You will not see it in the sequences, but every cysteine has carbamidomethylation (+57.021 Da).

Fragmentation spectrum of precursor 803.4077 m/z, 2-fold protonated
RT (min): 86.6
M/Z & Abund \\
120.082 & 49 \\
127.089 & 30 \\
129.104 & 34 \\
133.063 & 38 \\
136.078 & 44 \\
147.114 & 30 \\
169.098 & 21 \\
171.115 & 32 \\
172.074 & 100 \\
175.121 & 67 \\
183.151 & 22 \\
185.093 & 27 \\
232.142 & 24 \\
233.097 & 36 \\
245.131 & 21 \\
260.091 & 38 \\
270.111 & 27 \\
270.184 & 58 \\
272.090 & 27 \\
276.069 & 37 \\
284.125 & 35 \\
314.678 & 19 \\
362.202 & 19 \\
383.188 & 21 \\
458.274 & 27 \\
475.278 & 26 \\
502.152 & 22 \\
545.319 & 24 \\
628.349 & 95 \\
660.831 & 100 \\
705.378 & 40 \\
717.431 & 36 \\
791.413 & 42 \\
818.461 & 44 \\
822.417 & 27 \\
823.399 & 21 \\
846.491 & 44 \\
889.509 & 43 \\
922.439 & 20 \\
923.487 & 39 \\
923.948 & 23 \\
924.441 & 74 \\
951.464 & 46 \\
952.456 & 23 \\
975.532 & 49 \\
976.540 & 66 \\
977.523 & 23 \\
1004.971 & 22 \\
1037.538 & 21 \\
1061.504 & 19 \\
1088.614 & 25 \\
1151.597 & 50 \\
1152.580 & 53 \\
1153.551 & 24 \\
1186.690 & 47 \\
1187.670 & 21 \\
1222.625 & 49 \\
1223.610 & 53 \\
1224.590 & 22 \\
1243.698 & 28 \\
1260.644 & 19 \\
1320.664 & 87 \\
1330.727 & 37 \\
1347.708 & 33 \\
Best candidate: DCSGPLSALTELNTK (very high, 99%)
Formula: C66H112N18O26S; Precursor error: +18.2 ppm; Matched intensity: 20%; Bond coverage: 10 of 14; Protein: Vesicle transport protein SEC20 (BNIP1, Q12981); Observed mass: 1604.801 Da
Interpreted peaks:
129.104  y1-H2O
147.114  y1
276.069  b2
362.202  y3
458.274  y4-NH3
545.319  y10 2+
705.378  y6
818.461  y7
889.509  y8
976.540  y9
1186.690  y11
1243.698  y12
1330.727  y13

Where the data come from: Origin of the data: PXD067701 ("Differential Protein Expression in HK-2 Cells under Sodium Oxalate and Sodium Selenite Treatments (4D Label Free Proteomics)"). Organism of origin: Homo sapiens. Sample details: strain: HK-2; material: cells. Cleaved with trypsin. The fragmentation method was HCD, and the measurements were made on Q Exactive.